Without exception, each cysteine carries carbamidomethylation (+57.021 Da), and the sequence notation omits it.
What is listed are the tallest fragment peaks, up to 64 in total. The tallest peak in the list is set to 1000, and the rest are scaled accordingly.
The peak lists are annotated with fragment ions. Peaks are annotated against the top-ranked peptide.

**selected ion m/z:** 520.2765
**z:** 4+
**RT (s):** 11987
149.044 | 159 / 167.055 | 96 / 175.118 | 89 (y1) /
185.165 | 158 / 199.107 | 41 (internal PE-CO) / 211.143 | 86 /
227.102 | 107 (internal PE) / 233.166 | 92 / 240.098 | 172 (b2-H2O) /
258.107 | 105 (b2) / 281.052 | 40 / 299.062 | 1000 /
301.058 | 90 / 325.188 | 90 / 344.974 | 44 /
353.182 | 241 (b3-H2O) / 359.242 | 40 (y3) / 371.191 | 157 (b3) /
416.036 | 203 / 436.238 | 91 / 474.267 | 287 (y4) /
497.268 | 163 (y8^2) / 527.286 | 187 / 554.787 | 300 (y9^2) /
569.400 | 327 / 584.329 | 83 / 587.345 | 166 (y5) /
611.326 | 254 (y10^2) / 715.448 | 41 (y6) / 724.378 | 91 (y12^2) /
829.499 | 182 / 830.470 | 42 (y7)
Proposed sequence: EQIIFPEIDYDKIDALR
Est. probability: 99%
Chemical formula: C95H148N22O30 | Bond coverage: 12 of 16 | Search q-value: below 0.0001 | Taxon: Pseudomonas putida | Precursor neutral mass: 2077.077 Da

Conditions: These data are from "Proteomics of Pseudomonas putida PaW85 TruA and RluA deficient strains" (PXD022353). Source organism: Pseudomonas putida KT2440. Recorded for this sample: strain: PaW85 (KT2440 isogenic); material: whole cells; genotype: truA deletion; medium: M9 glucose + casamino acids; time: mid-log phase. The protease here was trypsin. The instrument was LTQ Orbitrap XL.